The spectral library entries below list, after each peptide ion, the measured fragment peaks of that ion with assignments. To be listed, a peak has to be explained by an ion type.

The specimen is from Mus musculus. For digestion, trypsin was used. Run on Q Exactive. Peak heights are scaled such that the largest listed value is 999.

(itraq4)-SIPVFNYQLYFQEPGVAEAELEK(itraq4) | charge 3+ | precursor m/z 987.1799
```
• 101.071:98 imm Q
• 120.081:599 imm F
• 136.076:999 imm Y
• 145.108:188 tag ion
• 155.081:358 internal PG
• 197.128:178 internal PV
• 201.087:134 internal AE
• 232.141:188 b1
• 240.098:94 internal QE-H2O
• 254.150:248 internal PGV
• 258.108:174 internal QE
• 262.118:167 internal FN
• 272.124:85 internal AEA
• 276.134:197 internal FQ
• 291.215:804 y1
• 292.129:186 internal YQ
• 317.230:100 a2
• 325.186:151 internal PGVA
• 345.225:565 b2
• 402.247:151 y2-H2O
• 405.176:85 internal FQE
• 406.172:85 internal NYQ
• 420.257:279 y2
• 442.277:119 b3
• 454.229:147 internal PGVAE
• 458.239:203 internal PVFN
• 513.352:104 a4
• 533.342:427 y3
• 541.347:726 b4
• 621.303:128 internal PVFNY
• 660.424:96 a5
• 662.384:241 y4
• 688.415:352 b5
• 733.421:361 y5
• 749.364:127 internal PVFNYQ
• 802.459:784 b6
• 862.462:304 y6
• 933.501:430 y7
• 965.522:299 b7
• 1089.591:109 y9
• 1093.580:417 b8
• 1186.644:569 y10
• 1206.663:186 b9
```
Chance of being right: 99%

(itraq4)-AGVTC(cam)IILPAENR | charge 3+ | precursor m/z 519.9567
```
• 133.043:75 imm C(cam)
• 145.108:141 tag ion
• 158.092:49 y1-NH3
• 169.097:64 internal PA
• 175.119:210 y1
• 216.146:79 b1
• 226.082:74 internal EN-H2O
• 244.093:212 internal EN
• 272.135:50 y2-NH3
• 289.162:181 y2
• 293.651:170 y5^2
• 344.241:69 a3
• 372.236:173 b3
• 418.204:119 y3
• 455.273:154 b4-H2O
• 473.284:104 b4
• 489.242:139 y4
• 569.267:92 y5-NH3
• 586.294:999 y5
• 605.319:97 a5
• 615.302:84 b5-H2O
• 633.315:519 b5
• 699.378:302 y6
• 718.406:102 a6
• 746.399:391 b6
• 812.463:168 y7
• 859.484:129 b7
```
Chance of being right: 99%

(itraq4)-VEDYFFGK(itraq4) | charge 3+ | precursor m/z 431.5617
```
• 120.081:999 imm F
• 136.076:189 imm Y
• 145.108:101 tag ion
• 216.181:27 a1
• 244.178:58 b1
• 248.155:13 y3^2
• 291.215:140 y1
• 345.224:15 a2
• 348.236:492 y2
• 373.220:55 b2
• 470.238:17 b3-H2O
• 488.247:606 b3
• 495.305:261 y3
• 623.317:89 a4
• 651.311:135 b4
```
Chance of being right: 99%

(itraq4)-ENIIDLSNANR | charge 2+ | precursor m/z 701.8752
```
• 145.109:806 tag ion
• 158.092:150 y1-NH3
• 175.119:578 y1
• 246.157:999 a1
• 274.151:214 b1
• 388.195:326 b2
• 473.284:196 a3
• 501.278:210 b3
• 561.274:97 y5
• 674.357:470 y6
• 729.390:146 b5
• 789.386:238 y7
• 902.471:252 y8
• 1015.548:77 y9
• 1129.602:187 y10
```
Chance of being right: 99%

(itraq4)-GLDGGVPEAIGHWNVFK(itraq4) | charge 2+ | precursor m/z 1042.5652
```
• 110.071:157 imm H
• 120.081:36 imm F
• 145.108:68 tag ion
• 159.091:63 imm W
• 167.093:46 internal GH-CO
• 174.136:44 a1
• 195.087:77 internal GH
• 202.130:160 b1
• 287.219:121 a2
• 291.215:285 y1
• 298.140:134 internal PEA
• 301.129:57 internal WN
• 308.172:36 internal IGH
• 315.215:168 b2
• 381.167:33 internal GHW
• 411.222:37 internal PEAI
• 430.242:582 b3
• 438.191:33 internal HWN
• 438.282:234 y2
• 487.263:210 b4
• 495.212:78 internal GHWN
• 516.290:70 a5
• 526.272:33 b5-H2O
• 537.350:101 y3
• 544.285:999 b5
• 605.303:118 internal PEAIGH
• 615.360:331 a6
• 624.335:33 b12^2
• 643.353:299 b6
• 651.395:178 y4
• 837.474:160 y5
• 869.450:51 b8
• 940.480:57 b9
• 974.530:40 y6
• 1031.555:69 y7
• 1144.637:37 y8
• 1441.761:56 y11
```
Chance of being right: 99%

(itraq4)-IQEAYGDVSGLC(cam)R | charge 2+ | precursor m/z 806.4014
```
• 112.087:50 imm R-NH3
• 133.043:122 imm C(cam)
• 136.076:294 imm Y
• 145.108:805 tag ion
• 158.092:127 y1-NH3
• 175.119:567 y1
• 230.198:227 a1
• 258.108:114 internal QE
• 258.193:378 b1
• 274.122:59 internal LC(cam)
• 311.135:68 internal QEA-H2O
• 318.123:396 y2-NH3
• 329.144:104 internal QEA
• 331.143:44 internal GLC(cam)
• 335.149:122 y2
• 336.118:151 internal YGD
• 358.256:45 a2
• 386.252:300 b2
• 407.155:48 internal AYGD
• 418.175:47 internal SGLC(cam)
• 431.207:54 y3-NH3
• 487.300:144 a3
• 488.231:70 y4-NH3
• 505.256:113 y4
• 515.294:447 b3
• 575.259:113 y5-NH3
• 586.332:382 b4
• 592.286:157 y5
• 673.345:55 y6-H2O
• 674.331:67 y6-NH3
• 691.355:999 y6
• 749.396:78 b5
• 789.362:52 y7-NH3
• 863.404:316 y8
• 921.443:171 b7
• 1026.467:307 y9
• 1097.504:401 y10
• 1208.535:80 y11-H2O
• 1226.546:237 y11
• 1336.594:85 y12-H2O
• 1337.581:167 y12-NH3
• 1354.605:280 y12
```
Chance of being right: 99%